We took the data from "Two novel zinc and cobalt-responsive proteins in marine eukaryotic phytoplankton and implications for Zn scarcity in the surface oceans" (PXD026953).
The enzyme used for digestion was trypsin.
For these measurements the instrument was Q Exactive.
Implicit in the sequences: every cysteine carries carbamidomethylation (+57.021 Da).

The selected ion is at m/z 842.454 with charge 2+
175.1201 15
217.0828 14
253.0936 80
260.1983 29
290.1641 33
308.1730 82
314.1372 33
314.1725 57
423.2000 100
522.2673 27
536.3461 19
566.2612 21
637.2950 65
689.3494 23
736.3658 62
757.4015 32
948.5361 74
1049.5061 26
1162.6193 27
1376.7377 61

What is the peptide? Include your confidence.
GIHDVDVPTDVYLLK 99%

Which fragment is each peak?
internal-TD	217.08
internal-HD	253.09
y2	260.20
b3-H2O	290.16
b3	308.17
internal-PTD	314.14
internal-VDV	314.17
b4	423.20
b5	522.27
y4	536.35
b6	637.30
internal-PTDVYL	689.35
b7	736.37
y13++	757.40
y8	948.54
y12	1376.74

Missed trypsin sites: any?
Missed cleavages: none.